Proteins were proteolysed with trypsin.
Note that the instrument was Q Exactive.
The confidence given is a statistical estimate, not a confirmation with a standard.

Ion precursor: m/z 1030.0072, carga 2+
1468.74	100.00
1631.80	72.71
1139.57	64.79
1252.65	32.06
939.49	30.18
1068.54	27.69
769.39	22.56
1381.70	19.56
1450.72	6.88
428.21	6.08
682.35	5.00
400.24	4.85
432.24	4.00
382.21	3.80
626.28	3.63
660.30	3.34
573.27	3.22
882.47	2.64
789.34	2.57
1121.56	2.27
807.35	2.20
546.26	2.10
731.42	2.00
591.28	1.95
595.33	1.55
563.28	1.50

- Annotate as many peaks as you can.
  {"a5": 563.28, "b5-H2O": 573.27, "b5": 591.28, "y5": 595.33, "b6-H2O": 660.30, "y6": 682.35, "y7": 769.39, "b7-H2O": 789.34, "b7": 807.35, "y8": 882.47, "y9": 939.49, "y10": 1068.54, "y11-H2O": 1121.56, "y11": 1139.57, "y12": 1252.65, "y13": 1381.70, "y14-H2O": 1450.72, "y14": 1468.74, "y15": 1631.80}

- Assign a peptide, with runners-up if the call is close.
  * EANLYSEIAEGISSYGVTR (0.99)

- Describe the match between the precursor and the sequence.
  Calculated m/z 1030.0026 implies an error of +4.5 ppm.

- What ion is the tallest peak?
  At m/z 1468.74 the ion is y14, which denotes the last 14 residues (SEIAEGISSYGVTR), charge 1+.